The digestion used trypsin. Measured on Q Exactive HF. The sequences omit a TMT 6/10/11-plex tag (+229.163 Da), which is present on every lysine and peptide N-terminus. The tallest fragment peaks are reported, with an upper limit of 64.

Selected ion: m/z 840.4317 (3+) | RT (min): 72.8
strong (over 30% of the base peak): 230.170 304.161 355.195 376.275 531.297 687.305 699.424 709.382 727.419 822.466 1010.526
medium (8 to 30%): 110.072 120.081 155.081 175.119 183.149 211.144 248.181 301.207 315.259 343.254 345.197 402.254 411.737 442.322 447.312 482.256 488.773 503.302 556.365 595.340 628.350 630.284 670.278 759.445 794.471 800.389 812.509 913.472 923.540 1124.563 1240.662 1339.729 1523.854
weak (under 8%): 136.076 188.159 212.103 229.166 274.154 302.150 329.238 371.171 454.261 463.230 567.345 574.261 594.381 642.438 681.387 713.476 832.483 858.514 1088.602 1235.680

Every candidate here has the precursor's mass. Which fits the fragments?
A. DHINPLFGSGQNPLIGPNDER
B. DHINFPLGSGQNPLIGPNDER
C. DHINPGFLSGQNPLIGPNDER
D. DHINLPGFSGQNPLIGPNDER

D fits best. Compare the matched b and y ions: 13 for A, 13 for B, 13 for C and 16 for D.

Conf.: confident
What each peak is:
cleaved tag	230.170
y6	687.305
b5	822.466
b4	709.382
y9	1010.526
y2	304.161
b4++	355.195
b2	482.256
y7	800.389
y1	175.119
imm H	110.072
b3	595.340
a5	794.471
imm F	120.081
b5++	411.737
int. LP	211.144
int. LP-CO	183.149
int. PG	155.081
b1	345.197
y5	630.284
y10	1124.563
y8	913.472
b7++	488.773
y6-NH3	670.278
int. PGF	302.150
int. PGFSGQ	574.261
int. NP	212.103
a3	567.345
a2	454.261
a4	681.387